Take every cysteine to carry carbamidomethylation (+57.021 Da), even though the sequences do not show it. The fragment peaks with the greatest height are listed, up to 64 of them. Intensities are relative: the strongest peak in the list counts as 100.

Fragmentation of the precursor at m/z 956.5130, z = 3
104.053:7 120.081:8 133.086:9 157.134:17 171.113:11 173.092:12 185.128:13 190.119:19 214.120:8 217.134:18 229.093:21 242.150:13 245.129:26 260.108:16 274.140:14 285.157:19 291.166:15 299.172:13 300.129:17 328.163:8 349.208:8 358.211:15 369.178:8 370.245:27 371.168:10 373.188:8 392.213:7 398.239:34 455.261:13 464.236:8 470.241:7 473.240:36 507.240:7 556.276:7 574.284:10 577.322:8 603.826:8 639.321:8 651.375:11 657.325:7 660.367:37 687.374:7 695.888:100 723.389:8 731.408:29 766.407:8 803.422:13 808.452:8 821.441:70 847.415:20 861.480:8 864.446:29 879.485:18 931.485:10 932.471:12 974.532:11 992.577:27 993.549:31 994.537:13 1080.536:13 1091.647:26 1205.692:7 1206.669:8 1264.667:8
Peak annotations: no assignments
Suggested sequence: unassigned
Neutral mass: 2866.517 Da

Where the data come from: The sample was taken from Sus scrofa domesticus. The protease used was trypsin. Mass spectrometer Q Exactive HF, fragmentation HCD.